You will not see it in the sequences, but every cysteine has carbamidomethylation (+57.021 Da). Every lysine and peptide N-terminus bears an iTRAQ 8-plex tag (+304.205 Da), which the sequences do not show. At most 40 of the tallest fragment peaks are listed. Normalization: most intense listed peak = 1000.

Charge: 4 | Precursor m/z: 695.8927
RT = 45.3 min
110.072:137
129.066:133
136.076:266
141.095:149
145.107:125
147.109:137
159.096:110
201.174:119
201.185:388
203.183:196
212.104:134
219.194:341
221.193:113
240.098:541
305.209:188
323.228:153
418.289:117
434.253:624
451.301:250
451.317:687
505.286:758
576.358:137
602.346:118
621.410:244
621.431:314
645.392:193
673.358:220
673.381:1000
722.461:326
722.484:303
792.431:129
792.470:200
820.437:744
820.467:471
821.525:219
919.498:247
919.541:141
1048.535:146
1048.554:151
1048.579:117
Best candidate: EAPAFVEQATEQQILVTGIK
Estimated probability: 99%
Formula: C111[13C]14H206N30[15N]2O38
Precursor mass error: -5.9 ppm
Explained intensity: 48%
Bond coverage: 11 of 19
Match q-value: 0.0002
Marked peaks:
| m/z | ion |
|---|---|
| 305.209 | intact tag |
| 434.253 | b1 |
| 451.317 | y1 |
| 505.286 | b2 |
| 602.346 | b3 |
| 621.431 | y3 |
| 673.381 | b4 |
| 722.461 | y4 |
| 820.437 | b5 |
| 821.525 | y5 |
| 919.498 | b6 |
| 1048.554 | b7 |

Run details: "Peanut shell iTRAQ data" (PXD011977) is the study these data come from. The sample originates from Arachis hypogaea. The sample was digested using trypsin. Which instrument? TripleTOF 5600.